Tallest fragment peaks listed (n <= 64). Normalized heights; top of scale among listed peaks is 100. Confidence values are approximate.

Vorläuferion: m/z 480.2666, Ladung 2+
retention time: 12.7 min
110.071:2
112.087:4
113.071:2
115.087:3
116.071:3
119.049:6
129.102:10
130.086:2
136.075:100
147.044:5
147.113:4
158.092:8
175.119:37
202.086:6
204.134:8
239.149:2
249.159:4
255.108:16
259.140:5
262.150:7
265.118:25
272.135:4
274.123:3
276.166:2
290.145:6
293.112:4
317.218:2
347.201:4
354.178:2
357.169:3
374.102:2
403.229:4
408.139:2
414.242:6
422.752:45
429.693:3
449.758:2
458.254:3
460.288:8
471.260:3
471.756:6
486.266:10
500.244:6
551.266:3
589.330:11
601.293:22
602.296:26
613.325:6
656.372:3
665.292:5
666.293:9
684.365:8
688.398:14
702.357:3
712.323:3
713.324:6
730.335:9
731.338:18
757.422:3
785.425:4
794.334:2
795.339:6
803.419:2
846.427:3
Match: DRVELATR
ID confidence: 99%
Runners-up: none
Explained intensity: 36% | Bonds covered: 7 of 7
Annotated peaks: 175.119 y1, 276.166 y2, 347.201 y3, 460.288 y4, 589.330 y5, 688.398 y6, 422.752 y7(2+), 272.135 b2, 500.244 b4, 613.325 b5, 684.365 b6, 158.092 y1-NH3, 259.140 y2-NH3, 414.242 y7-NH3(2+), 255.108 b2-NH3, 354.178 b3-NH3, 656.372 a6, 471.260 parent-H2O(2+), 471.756 parent-NH3(2+), 112.087 imm. R-NH3

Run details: Protein digestion was performed with trypsin. The fragmentation method was HCD, and the measurements were made on Q Exactive.